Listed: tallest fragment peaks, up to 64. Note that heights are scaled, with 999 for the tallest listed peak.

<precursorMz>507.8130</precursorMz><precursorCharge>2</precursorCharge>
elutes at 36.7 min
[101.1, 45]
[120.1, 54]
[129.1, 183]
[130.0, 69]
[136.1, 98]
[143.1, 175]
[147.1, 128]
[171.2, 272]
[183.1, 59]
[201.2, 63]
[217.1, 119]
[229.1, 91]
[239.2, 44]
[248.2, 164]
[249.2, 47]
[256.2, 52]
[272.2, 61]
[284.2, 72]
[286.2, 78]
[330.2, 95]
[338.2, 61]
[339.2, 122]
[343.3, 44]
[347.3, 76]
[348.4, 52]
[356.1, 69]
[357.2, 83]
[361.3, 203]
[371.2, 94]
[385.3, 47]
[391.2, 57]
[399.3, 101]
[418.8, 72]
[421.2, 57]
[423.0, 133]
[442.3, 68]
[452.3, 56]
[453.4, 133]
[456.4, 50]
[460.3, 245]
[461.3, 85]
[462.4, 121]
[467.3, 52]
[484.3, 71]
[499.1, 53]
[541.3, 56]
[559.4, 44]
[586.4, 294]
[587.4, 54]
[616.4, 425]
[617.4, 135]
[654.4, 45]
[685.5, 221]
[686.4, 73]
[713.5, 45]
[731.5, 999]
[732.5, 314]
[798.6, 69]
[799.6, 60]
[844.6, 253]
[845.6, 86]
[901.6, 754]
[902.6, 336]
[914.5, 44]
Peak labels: y(1) +K at 147.1, y(2) +T at 248.2, y(3) +L at 361.3, y(4) +V at 460.3, y(5) +V at 559.4, y(6) +G at 616.4, y(7) +D at 731.5, y(8) +I at 844.6, y(8)^2+ at 423.0, y(9) +G at 901.6, b(2) +LG at 171.2, b(3) +I at 284.2, b(4) +D at 399.3, b(5) +G at 456.4, b(7) +VV at 654.4, y(1)-H2O at 129.1, y(3)-H2O at 343.3, y(7)-H2O at 713.5, y(7)-H2O^2+ at 357.2, a(2) at 143.1, a(3) at 256.2, a(4) at 371.2, y(4) M+1 at 461.3, y(6) M+1 at 617.4, y(7) M+1 at 732.5, y(8) M+1 at 845.6, y(9) M+1 at 902.6
Peptide matches:
1. LGIDGVVLTK 99%
Modified residues: none
Calculated monoisotopic mass: 1013.6121 Da
Precursor error: -0.6 ppm
Bonds covered: 9 of 9
Protein match: Signal recognition particle protein (ffh, B8I7T1)

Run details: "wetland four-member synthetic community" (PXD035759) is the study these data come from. Recorded for this sample: organism: Ruminiclostridium cellulolyticum + Desulfovibrio vulgaris + Methanospirillum hungatei + Methanosaeta concilii; strain: H10 + Hildenborough + JF-1 + GP6; material: cells (quad-culture cell pellet); medium: modified VM medium with 10 g/L cellulose. Digestion was done with trypsin. How were the spectra acquired? On LTQ Orbitrap Elite, using HCD. Low-resolution MS/MS; allow 0.5 m/z on fragment masses.